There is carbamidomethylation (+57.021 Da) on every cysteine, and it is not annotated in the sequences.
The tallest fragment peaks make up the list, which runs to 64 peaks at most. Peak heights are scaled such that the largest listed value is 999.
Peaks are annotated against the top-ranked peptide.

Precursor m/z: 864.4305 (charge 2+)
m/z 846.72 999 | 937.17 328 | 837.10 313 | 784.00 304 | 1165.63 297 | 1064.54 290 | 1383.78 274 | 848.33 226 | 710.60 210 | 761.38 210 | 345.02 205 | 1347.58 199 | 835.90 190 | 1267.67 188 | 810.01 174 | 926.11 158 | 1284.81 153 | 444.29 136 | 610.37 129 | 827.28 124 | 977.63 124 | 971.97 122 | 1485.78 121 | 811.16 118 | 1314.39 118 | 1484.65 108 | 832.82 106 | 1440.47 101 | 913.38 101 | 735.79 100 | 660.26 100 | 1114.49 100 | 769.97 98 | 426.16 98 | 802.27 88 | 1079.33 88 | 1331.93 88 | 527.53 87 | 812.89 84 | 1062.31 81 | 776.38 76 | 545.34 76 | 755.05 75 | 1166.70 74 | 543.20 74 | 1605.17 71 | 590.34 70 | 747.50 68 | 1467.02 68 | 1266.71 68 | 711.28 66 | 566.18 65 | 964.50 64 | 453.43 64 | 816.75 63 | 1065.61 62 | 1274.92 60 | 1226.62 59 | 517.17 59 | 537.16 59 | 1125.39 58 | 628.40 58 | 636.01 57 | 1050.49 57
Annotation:
444.29 y4
545.34 b6-H2O
660.26 y6
747.50 b8-H2O
761.38 y7
776.38 y15-H2O++
848.33 b9-H2O
1050.49 b11-H2O
1064.54 y10
1065.61 y10 iso1
1165.63 y11
1166.70 y11 iso1
1383.78 b14
1484.65 b15
1485.78 b15 iso1
Best match: SATTTTTTTTTTDVTPK, probability 99%
Modifications: none
Molecular formula: C70H122N18O32
Share of listed intensity explained: 25%
Source protein: Tyrosinase copper-binding domain-containing protein (KP509_03G069500, A0A8T2V3V4)
Location: 476-492
Taxon: Ceratopteris richardii

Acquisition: The sample comes from Ceratopteris richardii. Sample conditions: run type: fraction series; material: frond extract; extract: native extract, size exclusion chromatography. Peptides were generated by digestion with trypsin. The data come from Orbitrap Fusion. Fragment m/z values are accurate only to about 0.5.